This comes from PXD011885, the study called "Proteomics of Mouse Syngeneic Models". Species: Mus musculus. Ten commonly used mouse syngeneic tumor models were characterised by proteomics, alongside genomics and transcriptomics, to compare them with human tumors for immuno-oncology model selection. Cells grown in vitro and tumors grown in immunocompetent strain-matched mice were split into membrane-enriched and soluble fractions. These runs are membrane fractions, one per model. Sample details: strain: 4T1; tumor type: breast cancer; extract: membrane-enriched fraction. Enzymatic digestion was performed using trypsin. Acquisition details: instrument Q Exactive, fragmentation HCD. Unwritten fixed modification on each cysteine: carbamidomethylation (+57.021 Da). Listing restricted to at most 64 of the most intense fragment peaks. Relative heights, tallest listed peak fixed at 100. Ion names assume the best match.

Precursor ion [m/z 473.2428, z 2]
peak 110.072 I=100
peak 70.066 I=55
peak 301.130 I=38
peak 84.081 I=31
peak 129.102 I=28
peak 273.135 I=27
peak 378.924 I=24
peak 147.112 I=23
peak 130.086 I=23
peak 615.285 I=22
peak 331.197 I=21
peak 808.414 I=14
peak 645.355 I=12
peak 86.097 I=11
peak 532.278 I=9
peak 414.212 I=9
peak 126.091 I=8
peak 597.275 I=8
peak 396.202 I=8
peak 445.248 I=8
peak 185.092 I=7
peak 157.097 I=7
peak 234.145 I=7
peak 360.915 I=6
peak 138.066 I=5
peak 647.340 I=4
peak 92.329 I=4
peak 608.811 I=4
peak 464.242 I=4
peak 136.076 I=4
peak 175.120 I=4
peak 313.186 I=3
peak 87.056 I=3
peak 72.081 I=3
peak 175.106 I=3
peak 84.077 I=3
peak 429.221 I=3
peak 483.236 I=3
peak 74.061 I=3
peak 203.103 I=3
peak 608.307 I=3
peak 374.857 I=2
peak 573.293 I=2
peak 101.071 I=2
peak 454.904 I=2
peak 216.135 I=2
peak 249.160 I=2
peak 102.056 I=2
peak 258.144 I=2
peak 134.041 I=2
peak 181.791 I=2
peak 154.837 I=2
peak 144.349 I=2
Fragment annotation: y1 +K 147.112 | y2 +S 234.145 | y3 +P 331.197 | y4 +N 445.248 | y5 +S 532.278 | y6 +I 645.355 | y7 +Y 808.414 | b2 +HY 301.130 | b3 +I 414.212 | b5 +SN 615.285 | y1-H2O 129.102 | y1-NH3 130.086 | y2-H2O 216.135 | y3-H2O 313.186 | b3-H2O 396.202 | b4-H2O 483.236 | b5-H2O 597.275 | a2 273.135 | parent-H2O++ 464.242 | PS-CO internal 157.097 | PS internal 185.092 | Imm-P 70.066 | Imm-K-NH3 84.081 | Imm-L/I 86.097 | Imm-N 87.056 | Imm-H 110.072 | Imm-Y 136.076
Ranking:
1) HYISNPSK | 99%
PTMs: none; Elemental formula: C42H64N12O13; Precursor mass error: -0.6 ppm; Matched intensity: 83%; Bonds covered: 7 of 7; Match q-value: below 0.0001; Measured neutral mass: 944.471 Da